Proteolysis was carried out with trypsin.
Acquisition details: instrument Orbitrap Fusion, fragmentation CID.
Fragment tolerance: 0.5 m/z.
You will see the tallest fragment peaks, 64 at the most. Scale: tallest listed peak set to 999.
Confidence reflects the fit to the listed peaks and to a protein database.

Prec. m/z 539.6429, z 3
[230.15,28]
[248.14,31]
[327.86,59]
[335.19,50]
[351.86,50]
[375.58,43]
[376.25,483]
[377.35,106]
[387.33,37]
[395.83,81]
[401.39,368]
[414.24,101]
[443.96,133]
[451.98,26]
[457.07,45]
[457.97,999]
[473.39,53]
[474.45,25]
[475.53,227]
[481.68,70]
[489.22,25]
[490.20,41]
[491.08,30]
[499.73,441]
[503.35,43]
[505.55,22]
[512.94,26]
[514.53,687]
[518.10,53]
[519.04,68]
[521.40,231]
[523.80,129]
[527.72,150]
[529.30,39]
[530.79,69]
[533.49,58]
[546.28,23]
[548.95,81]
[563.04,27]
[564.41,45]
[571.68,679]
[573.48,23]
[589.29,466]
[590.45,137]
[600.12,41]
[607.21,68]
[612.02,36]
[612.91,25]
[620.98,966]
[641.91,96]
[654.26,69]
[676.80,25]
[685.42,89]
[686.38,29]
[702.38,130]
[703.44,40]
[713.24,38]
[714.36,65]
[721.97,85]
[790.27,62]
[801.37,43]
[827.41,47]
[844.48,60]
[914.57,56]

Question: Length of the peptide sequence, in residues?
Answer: Peptide length = 11 residues.

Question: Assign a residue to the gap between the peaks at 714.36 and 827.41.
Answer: The peaks are 113.05 apart, matching leucine or isoleucine (L/I) with residue mass 113.08.

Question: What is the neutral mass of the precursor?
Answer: (m/z − 1.00728) × 3 = 1615.907 Da.

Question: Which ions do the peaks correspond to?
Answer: 499.73 = b7^2; 521.40 = y3; 414.24 = b6^2 or a2; 641.91 = b9^2; 721.97 = b10^2; 548.95 = b8^2; 395.83 = y5^2; 714.36 = b5; 790.27 = y5; 335.19 = y2; 827.41 = b6

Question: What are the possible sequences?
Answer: (tmt)-VINTGIK(ac)VWC(cam)R - 0.95

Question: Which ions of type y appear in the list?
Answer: y2, y3 and y5.

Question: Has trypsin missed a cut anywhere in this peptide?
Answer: No.

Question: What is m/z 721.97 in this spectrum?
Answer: The ion at m/z 721.97 is b10^2, corresponding to the first 10 residues (VINTGIKVWC), charge 2+.